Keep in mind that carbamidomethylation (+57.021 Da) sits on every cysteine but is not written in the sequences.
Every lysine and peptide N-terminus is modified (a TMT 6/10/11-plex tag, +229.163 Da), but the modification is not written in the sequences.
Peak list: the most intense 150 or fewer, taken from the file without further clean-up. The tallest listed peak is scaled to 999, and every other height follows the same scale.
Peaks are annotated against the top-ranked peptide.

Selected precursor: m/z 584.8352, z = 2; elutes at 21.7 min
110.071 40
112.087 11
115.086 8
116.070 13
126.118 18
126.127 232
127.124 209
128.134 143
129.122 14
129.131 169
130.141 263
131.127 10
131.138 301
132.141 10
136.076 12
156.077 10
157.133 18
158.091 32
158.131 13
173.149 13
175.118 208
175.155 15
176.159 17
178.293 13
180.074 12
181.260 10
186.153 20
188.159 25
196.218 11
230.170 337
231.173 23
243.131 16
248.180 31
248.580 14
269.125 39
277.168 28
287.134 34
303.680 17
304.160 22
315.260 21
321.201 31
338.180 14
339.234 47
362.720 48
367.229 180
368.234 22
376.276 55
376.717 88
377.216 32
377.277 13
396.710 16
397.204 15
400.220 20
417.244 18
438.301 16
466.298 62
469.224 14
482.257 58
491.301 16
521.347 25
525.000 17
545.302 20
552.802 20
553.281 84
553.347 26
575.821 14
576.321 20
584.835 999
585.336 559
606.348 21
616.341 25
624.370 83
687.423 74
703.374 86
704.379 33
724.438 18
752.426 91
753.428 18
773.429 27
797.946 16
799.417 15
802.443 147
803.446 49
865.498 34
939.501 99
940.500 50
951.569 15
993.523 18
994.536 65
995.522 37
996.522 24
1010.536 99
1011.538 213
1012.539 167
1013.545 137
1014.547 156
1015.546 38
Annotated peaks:
y1 +R 175.118
y2 +E 304.160
y3 +L 417.244
y4 +Q 545.302
y5 +A 616.341
y6 +S 703.374
y7 +V 802.443
b1 +H 367.229
b2 +V 466.298
b4 +SA 624.370
b5 +Q 752.426
b5^2 376.717
b6 +L 865.498
b7 +E 994.536
y1-NH3 158.091
y2-NH3 287.134
y3-NH3 400.220
b4-H2O 606.348
b4-H2O^2 303.680
a1 339.234
a2 438.301
precursor-H2O^2 575.821
precursor-NH3^2 576.321
precursor^2 584.835
immonium H 110.071
immonium R-NH3 112.087
intact tag 230.170
reporter 126.118
reporter 126.127
reporter 127.124
reporter 128.134
reporter 129.131
reporter 130.141
reporter 131.138
reporter iso1 132.141
intact tag iso1 231.173
b1 iso1 368.234
b5^2 iso1 377.216
precursor^2 iso1 585.336
y6 iso1 704.379
b5 iso1 753.428
y7 iso1 803.446
Interpretation: HVSAQLER
Est. probability: 99%
Precursor mass error: -0.4 ppm
Share of listed intensity explained: 70%
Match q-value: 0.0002
Neutral mass: 1167.656 Da
Residues whose order the peaks leave open: none

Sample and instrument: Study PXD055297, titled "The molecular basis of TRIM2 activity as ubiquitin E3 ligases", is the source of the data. The study covers Homo sapiens and Mus musculus. Recorded for this sample: method: TMT isobaric labelling, high pH reversed-phase fractionation, nanoLC-MS/MS DDA; fraction: fraction 7. Protein digestion was performed with trypsin. Fragment ions were generated by HCD.